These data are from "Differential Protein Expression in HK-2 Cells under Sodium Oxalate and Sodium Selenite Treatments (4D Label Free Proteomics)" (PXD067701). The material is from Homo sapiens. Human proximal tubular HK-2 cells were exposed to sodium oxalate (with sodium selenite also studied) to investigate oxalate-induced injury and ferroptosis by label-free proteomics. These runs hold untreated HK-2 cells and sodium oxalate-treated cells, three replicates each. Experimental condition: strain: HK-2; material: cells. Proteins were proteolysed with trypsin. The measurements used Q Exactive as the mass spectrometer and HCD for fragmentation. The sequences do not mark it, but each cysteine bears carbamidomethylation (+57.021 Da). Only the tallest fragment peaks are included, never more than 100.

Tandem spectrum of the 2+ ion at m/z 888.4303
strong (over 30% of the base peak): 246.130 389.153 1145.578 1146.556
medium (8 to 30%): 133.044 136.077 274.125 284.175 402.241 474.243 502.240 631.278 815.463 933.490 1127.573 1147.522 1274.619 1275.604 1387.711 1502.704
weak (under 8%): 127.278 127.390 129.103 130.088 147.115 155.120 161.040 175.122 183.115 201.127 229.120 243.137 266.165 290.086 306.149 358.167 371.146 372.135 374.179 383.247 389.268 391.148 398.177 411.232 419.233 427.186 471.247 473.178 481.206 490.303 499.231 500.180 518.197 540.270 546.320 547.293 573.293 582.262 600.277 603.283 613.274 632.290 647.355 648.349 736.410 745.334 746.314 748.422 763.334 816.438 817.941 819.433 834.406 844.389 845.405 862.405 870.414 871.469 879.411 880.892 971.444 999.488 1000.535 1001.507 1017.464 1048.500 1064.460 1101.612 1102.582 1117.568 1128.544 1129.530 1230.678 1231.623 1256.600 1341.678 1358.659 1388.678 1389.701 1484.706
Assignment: CIDLEPDNATTYVHK 99%
Modified residues: only the fixed ones
Monoisotopic mass: 1774.8196 Da
Share of listed intensity explained: 61%
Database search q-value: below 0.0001
Precursor neutral mass: 1774.846 Da
Fragment annotation: y1-H2O (129.103); y1-NH3 (130.088); a1 (133.044); imm Y (136.077); y1 (147.115); internal ID-CO (201.127); internal ID (229.120); internal LE (243.137); a2 (246.130); y2-H2O (266.165); b2 (274.125); y2 (284.175); internal DLE (358.167); b3-H2O (371.146); y3 (383.247); b3 (389.153); internal IDLE (471.247); a4 (474.243); b4 (502.240); y4 (546.320); y10²⁺ (573.293); b5-H2O (613.274); b5 (631.278); y5 (647.355); y6 (748.422); y7 (819.433); precursor-H2O²⁺ (879.411); y8 (933.490); y9 (1048.500); y10-H2O (1127.573); y10-NH3 (1128.544); y10 (1145.578); y11-H2O (1256.600); y11 (1274.619); y12 (1387.711); y13-H2O (1484.706); y13 (1502.704)
Another precursor seems to contribute: AAYLQETGKPLDETLK, charge 2, m/z 888.99; its peaks: b3 (306.149); b4 (419.233); b5 (547.293); y7 (815.463); b8 (834.406); y11 (1230.678)